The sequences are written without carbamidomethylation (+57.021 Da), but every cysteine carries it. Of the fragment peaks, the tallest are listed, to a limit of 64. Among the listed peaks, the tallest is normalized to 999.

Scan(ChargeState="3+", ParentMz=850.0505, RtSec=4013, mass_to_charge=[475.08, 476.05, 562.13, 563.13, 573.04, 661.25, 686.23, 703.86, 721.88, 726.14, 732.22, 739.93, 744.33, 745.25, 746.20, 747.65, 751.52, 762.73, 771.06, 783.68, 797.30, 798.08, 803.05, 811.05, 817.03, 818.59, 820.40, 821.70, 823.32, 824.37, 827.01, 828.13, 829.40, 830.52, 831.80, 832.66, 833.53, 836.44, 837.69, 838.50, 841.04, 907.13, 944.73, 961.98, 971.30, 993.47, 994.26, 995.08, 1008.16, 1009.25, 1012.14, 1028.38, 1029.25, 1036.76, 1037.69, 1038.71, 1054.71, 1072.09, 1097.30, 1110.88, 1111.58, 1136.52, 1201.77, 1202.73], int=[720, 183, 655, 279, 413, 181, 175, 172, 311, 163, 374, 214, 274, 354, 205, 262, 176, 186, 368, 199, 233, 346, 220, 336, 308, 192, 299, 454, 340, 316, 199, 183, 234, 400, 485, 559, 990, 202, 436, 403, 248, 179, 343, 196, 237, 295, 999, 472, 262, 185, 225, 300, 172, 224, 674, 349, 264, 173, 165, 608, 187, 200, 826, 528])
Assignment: IYCCGAGTAADTEAVTDMVSSQLK
Assignment confidence: 0.90
Modified residues: only the fixed ones
Cleavages seen: 9 of 23
Peptide ends: one end was not made by the enzyme
Order not fixed by the main ion series: I1-T8, D11-V15, D17-M18, S21-L23
Fragment assignments: 994.26 -> b_19++; 833.53 -> y_16++; 1201.77 -> b_23++; 475.08 -> y_4; 1037.69 -> b_20++; 562.13 -> y_5; 821.70 -> b_16++; 771.06 -> b_15++; 798.08 -> y_15++; 944.73 -> b_18++; 563.13 -> y_5 isotope; 762.73 -> y_14++; 476.05 -> y_4 isotope; 661.25 -> y_6; 1072.09 -> b_21-H2O++

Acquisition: Digestion: trypsin. For these spectra the fragmentation method was CID. Fragments were measured at unit resolution, so match them within 0.5 m/z.